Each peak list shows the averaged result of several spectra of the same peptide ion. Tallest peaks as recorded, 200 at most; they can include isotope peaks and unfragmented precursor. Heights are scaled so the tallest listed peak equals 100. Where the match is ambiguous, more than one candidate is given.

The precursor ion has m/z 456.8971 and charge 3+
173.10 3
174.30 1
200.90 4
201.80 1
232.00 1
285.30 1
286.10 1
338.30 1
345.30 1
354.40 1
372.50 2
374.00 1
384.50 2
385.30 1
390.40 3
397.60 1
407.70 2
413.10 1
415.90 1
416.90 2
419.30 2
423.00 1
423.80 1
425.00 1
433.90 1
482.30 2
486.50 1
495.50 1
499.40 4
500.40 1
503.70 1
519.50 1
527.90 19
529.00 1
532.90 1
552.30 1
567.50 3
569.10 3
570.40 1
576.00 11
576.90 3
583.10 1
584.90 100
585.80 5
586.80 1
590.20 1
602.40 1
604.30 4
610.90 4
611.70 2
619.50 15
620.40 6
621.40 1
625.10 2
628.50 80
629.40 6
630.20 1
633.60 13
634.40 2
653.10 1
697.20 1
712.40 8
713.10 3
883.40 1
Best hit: ISNGNWQSHIGR [99%]
Modified residues: none; Formula: C58H89N21O18; Bonds covered: 4 of 11; Source protein: Bifunctional protein PutA (putA, P09546); Position in protein: 189-200; Taxon: Escherichia coli; Stretches of unproven order: N5-R12
Fragment assignments: 584.90 [y10(2+)] | 628.50 [y11(2+)] | 527.90 [y9(2+)] | 619.50 [y11-H2O(2+) or y11-NH3(2+)] | 576.00 [y10-H2O(2+) or y10-NH3(2+)] | 499.40 [y8(2+)] | 200.90 [b2] | 419.30 [y11(3+)]

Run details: Species sampled: Escherichia coli. Fragmentation was done with CID. Fragment m/z values are accurate only to about 0.5.